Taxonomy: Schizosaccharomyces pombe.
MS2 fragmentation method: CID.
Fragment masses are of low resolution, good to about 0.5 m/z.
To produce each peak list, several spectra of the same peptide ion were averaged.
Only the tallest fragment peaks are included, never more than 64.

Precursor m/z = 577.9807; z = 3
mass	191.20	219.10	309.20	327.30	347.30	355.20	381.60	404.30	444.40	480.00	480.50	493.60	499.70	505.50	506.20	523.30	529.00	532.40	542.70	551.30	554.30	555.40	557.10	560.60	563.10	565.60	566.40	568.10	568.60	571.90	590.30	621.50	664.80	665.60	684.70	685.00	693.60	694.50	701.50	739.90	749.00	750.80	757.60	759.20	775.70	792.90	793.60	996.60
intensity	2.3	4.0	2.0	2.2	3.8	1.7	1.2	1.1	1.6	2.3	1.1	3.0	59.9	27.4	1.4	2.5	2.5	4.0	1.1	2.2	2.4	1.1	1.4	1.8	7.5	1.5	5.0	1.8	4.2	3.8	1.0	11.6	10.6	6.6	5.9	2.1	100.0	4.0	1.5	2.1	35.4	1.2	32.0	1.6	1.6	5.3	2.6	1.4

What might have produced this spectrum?
FAQGSVPSSGIEKPTVK
Assignment confidence: 99%

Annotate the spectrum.
y9++ 480.00
y12++ 621.50
y13++ 664.80
y15++ 757.60
y15+++ 505.50
y16++ 792.90
b2 219.10
y5-H2O 554.30
a2 191.20
y14++ or b14++ 693.60
y5-H2O isotope 555.40

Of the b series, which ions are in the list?
b2.

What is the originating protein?
FACT complex subunit spt16 (spt16, O94267), residues 504 to 520.